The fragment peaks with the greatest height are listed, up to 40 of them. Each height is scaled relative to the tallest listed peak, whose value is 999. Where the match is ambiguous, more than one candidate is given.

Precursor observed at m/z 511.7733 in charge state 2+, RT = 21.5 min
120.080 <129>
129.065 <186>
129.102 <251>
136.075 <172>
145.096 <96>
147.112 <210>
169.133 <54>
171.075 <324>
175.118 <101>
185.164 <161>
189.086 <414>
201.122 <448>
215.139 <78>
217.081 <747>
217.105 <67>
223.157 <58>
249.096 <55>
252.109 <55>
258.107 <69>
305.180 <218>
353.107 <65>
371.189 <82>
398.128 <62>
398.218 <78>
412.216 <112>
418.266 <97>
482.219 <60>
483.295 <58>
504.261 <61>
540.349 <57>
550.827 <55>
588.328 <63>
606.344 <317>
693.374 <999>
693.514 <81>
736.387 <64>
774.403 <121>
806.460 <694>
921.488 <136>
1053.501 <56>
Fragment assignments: 147.112 (y1); 305.180 (y3); 418.266 (y4); 606.344 (y6); 693.374 (y7); 806.460 (y8); 921.488 (y9); 217.081 (b2); 129.102 (y1-18); 588.328 (y6-18); 189.086 (a2); 201.122 (int(LS)); 215.139 (int(TI))
Leading candidate: TDLSSTIGTK - very high
PTMs: none; Elemental formula: C42H75N11O18; Theoretical neutral mass: 1021.5292 Da; Share of listed intensity explained: 65%; Backbone bonds with an ion: 7 of 9; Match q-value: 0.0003; Source protein: Uncharacterized protein ZK1073.1 (ZK1073.1, O02485)

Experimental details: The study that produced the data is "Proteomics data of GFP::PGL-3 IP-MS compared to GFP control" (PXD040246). Source species: Caenorhabditis elegans. Sample conditions: material: embryos; treatment: heat stress (26 °C); extract: GFP-Trap immunoprecipitation. Proteolysis: trypsin. Peptides were fragmented with HCD and the spectra were recorded on Orbitrap Exploris 480.